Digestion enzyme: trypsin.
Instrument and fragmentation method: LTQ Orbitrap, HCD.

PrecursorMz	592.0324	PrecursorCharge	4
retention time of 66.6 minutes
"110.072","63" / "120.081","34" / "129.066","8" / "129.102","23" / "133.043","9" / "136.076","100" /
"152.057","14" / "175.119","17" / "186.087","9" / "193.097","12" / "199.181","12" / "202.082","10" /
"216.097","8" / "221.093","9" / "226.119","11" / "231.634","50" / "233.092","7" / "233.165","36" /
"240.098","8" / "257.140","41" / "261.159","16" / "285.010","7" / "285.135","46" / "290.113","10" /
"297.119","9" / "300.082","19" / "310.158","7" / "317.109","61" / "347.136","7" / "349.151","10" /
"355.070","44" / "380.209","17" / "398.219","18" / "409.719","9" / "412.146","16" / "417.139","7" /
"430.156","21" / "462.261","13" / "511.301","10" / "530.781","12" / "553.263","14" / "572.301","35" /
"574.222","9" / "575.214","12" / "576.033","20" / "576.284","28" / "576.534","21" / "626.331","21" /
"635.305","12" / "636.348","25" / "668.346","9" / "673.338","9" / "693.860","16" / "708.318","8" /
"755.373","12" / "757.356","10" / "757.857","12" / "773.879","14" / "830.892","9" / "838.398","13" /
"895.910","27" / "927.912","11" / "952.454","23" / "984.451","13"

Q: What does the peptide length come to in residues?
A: 18 residues in total.

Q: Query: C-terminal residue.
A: R, arginine.

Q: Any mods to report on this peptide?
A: Yes, it has carbamidomethylation on C7 and oxidation on M10.

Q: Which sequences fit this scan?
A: HFILDEC(cam)DKM(ox)LEQLDMRR (confident, 99%)

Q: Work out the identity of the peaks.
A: 110.072 imm. H | 120.081 imm. F | 133.043 imm. C(cam) | 175.119 y1+ | 231.634 y3++ | 257.140 a2+ | 285.135 b2+ | 380.209 b3-H2O+ | 398.219 b3+ | 409.719 y6++ | 462.261 y3+ | 511.301 b4+ | 530.781 y8++ | 576.033 precursor-CH4SO++++ | 576.284 precursor-CH4SO++++ M+1 | 576.534 precursor-CH4SO++++ M+2 | 626.331 b5+ | 636.348 y10-CH4SO++ | 668.346 y10++ | 673.338 y5-NH3+ | 755.373 b6+ | 895.910 y14-CH4SO++ | 927.912 y14++ | 952.454 y15-CH4SO++ | 984.451 y15++

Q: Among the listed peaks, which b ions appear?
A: b2, b3, b4, b5 and b6.

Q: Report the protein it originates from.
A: Spliceosome RNA helicase Ddx39b (Ddx39b, Q9Z1N5), residues 192 to 209.

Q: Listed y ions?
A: y1, y3, y6, y8, y10, y14 and y15.

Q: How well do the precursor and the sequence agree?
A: The calculated m/z is 592.0329, so the error is -0.8 ppm.